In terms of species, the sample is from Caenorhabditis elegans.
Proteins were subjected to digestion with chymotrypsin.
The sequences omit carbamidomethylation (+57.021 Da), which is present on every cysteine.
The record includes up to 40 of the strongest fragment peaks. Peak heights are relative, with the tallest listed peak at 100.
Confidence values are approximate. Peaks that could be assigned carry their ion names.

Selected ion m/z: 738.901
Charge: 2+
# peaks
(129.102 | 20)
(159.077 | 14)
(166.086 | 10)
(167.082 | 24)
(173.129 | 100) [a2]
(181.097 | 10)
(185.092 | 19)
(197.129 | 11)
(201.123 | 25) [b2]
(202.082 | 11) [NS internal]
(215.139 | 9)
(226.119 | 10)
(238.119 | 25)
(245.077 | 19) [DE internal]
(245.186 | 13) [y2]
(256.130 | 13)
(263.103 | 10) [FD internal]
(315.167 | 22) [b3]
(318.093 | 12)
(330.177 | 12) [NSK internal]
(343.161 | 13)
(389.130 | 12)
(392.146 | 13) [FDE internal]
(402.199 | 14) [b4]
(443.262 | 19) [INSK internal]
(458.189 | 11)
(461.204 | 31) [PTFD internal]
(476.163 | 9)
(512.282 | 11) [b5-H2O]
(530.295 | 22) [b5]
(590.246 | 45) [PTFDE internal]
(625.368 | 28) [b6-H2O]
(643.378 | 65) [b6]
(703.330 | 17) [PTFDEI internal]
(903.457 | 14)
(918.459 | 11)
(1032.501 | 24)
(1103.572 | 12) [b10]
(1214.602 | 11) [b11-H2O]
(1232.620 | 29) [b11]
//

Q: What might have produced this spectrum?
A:
1) SINSKIPTFDEIL 0.99

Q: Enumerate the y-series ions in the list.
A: y2.

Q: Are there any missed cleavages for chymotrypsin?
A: 1 missed: after F9.

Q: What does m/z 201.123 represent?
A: The m/z 201.123 peak is b2, meaning the first 2 residues (SI), charge 1+.

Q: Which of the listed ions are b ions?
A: b2, b3, b4, b5, b6, b10 and b11.